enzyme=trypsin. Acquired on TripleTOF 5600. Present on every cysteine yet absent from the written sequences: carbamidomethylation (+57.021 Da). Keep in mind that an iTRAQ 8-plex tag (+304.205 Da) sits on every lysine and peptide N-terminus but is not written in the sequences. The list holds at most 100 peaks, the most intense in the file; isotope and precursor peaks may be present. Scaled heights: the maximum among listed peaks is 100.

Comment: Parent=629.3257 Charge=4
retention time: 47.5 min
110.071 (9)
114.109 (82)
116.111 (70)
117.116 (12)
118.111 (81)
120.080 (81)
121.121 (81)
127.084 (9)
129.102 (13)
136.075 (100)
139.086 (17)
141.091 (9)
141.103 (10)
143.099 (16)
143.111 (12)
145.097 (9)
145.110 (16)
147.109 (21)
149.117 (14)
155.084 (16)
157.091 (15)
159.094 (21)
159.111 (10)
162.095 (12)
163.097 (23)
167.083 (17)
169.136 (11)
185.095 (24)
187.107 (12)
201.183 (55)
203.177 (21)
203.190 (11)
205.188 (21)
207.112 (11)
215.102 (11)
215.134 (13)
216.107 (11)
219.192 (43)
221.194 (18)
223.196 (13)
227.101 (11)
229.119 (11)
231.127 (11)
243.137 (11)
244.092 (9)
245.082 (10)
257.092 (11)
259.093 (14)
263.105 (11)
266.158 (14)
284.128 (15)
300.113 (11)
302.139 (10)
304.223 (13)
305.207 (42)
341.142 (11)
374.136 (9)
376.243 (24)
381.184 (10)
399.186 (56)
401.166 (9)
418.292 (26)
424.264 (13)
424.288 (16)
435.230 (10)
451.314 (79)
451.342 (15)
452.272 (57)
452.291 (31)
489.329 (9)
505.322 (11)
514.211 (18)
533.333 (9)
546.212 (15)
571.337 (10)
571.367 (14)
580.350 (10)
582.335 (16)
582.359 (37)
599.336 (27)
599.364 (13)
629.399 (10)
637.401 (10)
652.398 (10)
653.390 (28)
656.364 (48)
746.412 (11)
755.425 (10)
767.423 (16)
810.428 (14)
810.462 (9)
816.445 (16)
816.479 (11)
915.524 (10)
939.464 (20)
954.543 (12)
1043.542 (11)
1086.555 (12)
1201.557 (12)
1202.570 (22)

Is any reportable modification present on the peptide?
Modifications to report: none.

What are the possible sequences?
FFGPGEFDPSVDVYAMK, very strong

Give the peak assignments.
114.109 tag reporter, 116.111 tag reporter, 117.116 tag reporter, 118.111 tag reporter, 121.121 tag reporter, 136.075 immonium Y, 341.142 internal GPGE, 399.186 internal DPSV, 424.288 a1, 451.314 y1, 452.272 b1, 546.212 internal PGEFD, 582.359 y2, 599.336 b2, 653.390 y3, 656.364 b3, 810.428 b5, 816.445 y4, 915.524 y5, 939.464 b6, 1086.555 b7, 1201.557 b8